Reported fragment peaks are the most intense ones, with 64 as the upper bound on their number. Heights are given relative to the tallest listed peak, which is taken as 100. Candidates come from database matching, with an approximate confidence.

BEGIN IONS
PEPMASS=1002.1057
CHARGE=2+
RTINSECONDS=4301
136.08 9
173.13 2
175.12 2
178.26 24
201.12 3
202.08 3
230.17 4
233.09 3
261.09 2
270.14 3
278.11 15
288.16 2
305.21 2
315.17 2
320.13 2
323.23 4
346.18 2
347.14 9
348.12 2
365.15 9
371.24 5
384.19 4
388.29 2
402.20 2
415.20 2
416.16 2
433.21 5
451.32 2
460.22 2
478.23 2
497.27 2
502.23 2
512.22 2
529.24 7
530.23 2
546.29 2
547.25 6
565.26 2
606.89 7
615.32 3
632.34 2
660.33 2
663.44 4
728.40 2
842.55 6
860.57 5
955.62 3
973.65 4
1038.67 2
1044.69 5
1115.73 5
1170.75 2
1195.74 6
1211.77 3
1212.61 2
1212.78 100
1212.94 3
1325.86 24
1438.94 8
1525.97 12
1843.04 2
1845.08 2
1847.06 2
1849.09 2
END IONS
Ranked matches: {"YNSLSILPAALGK(+304.21)PVR": "99%"}
PTMs: a TMTpro tag on K13
Molecular formula: C86[13C]7H156N22[15N]2O24
Monoisotopic mass: 2002.1900 Da
Mass error: +3.4 ppm
Intensity explained: 72%
Taxon: Mus musculus
Residues whose order the peaks leave open: Y1-N2, G12-K13, P14-V15
Identified fragments: 136.08 [immonium Y], 173.13 [SL-CO internal], 175.12 [y(1)], 201.12 [SL internal], 202.08 [NS internal], 261.09 [b(2)-NH3], 270.14 [SLS-H2O internal], 278.11 [b(2)], 288.16 [SLS internal], 305.21 [tag ion], 315.17 [NSL internal], 347.14 [b(3)-H2O], 348.12 [b(3)-NH3], 365.15 [b(3)], 371.24 [y(3)], 402.20 [NSLS internal], 460.22 [b(4)-H2O], 478.23 [b(4)], 547.25 [b(5)-H2O], 565.26 [b(5)], 606.89 [y(9)++], 660.33 [b(6)-H2O], 663.44 [y(10)++], 842.55 [PAALGK(+304.21) internal], 860.57 [y(5)], 973.65 [y(6)], 1044.69 [y(7)], 1115.73 [y(8)], 1195.74 [y(9)-NH3], 1212.78 [y(9)], 1325.86 [y(10)], 1438.94 [y(11)], 1525.97 [y(12)]

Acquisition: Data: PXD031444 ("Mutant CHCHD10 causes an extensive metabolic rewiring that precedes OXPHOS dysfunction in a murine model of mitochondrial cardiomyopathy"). The origin of the sample is Mus musculus. The sample: material: heart. Proteolysis was carried out with trypsin. Acquired on Orbitrap Fusion Lumos with HCD.